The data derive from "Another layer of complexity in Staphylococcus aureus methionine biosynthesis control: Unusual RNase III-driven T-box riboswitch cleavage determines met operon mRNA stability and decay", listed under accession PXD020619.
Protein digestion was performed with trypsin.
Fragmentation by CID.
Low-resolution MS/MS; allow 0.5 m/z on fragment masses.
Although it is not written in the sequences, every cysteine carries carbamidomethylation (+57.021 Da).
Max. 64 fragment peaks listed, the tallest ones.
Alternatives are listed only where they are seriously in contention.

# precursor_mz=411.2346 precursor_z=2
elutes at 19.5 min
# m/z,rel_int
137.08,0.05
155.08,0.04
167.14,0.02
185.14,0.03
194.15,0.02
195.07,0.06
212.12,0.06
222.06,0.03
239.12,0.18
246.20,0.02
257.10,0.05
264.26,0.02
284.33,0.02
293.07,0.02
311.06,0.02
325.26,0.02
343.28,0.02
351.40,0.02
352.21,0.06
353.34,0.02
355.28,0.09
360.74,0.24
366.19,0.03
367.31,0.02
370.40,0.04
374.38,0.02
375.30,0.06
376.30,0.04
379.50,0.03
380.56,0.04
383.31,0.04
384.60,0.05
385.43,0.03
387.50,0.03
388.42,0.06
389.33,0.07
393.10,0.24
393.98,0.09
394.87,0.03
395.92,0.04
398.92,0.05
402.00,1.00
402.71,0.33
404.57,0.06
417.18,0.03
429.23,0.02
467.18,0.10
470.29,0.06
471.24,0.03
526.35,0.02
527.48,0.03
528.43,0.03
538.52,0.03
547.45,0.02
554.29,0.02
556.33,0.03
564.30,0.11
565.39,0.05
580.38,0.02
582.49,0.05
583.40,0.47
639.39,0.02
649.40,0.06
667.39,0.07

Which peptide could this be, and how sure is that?
THIDSIK(+8.01)
Reliability: high, 99%
Close rivals: none in contention

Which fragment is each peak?
155.08,y1+
239.12,b2+
352.21,b3+
353.34,b3+ M+1
355.28,y3+
360.74,y6++
402.00,p-H2O++
467.18,b4+
470.29,y4+
554.29,b5+
583.40,y5+
649.40,b6-H2O+
667.39,b6+

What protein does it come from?
Uncharacterized protein (NWMN_1278, A0A0H3K8J2), residues 322 to 328.